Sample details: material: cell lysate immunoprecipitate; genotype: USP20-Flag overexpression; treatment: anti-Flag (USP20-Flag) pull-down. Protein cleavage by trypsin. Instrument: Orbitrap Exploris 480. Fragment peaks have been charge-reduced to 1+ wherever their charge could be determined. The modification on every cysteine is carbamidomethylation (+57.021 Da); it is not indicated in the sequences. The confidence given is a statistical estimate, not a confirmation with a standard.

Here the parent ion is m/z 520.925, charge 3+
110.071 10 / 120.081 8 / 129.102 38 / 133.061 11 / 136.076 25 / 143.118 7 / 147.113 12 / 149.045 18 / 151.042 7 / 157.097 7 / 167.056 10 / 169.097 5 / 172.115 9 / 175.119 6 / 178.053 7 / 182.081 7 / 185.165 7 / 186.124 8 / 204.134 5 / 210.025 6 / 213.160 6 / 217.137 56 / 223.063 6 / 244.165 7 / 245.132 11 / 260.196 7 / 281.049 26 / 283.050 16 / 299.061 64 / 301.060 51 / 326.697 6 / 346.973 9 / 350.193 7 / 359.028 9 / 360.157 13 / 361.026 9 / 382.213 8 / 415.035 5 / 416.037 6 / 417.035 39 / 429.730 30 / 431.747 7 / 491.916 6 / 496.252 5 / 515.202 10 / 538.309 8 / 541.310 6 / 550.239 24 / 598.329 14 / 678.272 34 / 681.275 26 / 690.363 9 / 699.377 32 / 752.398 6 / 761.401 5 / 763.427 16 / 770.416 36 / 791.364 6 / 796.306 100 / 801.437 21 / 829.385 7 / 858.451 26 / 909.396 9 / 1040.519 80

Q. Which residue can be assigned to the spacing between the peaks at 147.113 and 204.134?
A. The gap amounts to 57.021; the matching residue is glycine (G) at residue mass 57.021.

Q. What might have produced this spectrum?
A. SPDSQYLATGTHVGK (almost certain)

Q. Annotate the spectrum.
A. y1-18 at 129.102; y8 at 770.416; b6 at 678.272; y7 at 699.377; imm(Y) at 136.076; y6 at 598.329; y1 at 147.113; imm(H) at 110.071; y2-18 at 186.124; a2 at 157.097; y7^2 at 350.193; y5 at 541.310; y8-18 at 752.398; b7 at 791.364; y14^3 at 491.916; y2 at 204.134